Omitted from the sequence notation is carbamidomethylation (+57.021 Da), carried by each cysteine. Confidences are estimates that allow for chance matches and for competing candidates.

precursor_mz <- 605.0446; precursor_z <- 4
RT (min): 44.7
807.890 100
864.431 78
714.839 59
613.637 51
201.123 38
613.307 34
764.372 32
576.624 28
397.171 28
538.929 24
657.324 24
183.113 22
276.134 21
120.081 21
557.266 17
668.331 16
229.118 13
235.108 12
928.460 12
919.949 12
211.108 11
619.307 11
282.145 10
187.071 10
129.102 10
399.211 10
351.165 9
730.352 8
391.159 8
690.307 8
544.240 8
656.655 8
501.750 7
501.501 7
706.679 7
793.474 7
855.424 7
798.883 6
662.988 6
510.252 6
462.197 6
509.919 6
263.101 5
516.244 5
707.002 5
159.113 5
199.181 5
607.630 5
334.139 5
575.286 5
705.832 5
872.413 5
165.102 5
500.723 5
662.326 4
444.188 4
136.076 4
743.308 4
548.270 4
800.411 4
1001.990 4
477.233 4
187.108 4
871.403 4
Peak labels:
y3	399.211
y6	743.308
y7	871.403
y8 2+	500.723
y9 2+	557.266
y11 2+	657.324
y12 2+	714.839
y13 2+	764.372
y13 3+	509.919
y14 2+	807.890
y14 3+	538.929
y15 2+	864.431
y15 3+	576.624
y16 2+	928.460
y16 3+	619.307
y17 2+	1001.990
y17 3+	668.331
y18 3+	706.679
y19 3+	730.352
b2	229.118
b6	690.307
y9-H2O 2+	548.270
y12-H2O 2+	705.832
y14-H2O 2+	798.883
y15-H2O 2+	855.424
y16-NH3 2+	919.949
b2-H2O	211.108
b3-H2O	282.145
b4-H2O	397.171
b5-H2O	544.240
b8-H2O	872.413
a2	201.123
internal-SV-CO	159.113
internal-AD	187.071
internal-SV	187.108
internal-DF-CO	235.108
internal-DF	263.101
internal-FQ	276.134
internal-ADF	334.139
internal-DFQ	391.159
internal-ADFQ	462.197
imm F	120.081
y13 3+ isotope	510.252
Candidate: EVADFQLSVDSLLEKDNDHSR
Conf.: 0.99
Modified residues: none | Calculated monoisotopic mass: 2416.1506 Da | Precursor error: -0.6 ppm | Backbone bonds with an ion: 14 of 20 | Observed mass: 2416.149 Da | Residues the ladder does not order: E1-V2, S11-L12, D16-D18, H19-R21

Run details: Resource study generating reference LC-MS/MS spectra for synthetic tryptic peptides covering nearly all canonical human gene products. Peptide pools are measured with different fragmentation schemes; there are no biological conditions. Recorded for this sample: run type: standard. Fragmentation type: HCD. Sample: chemically synthesised peptides.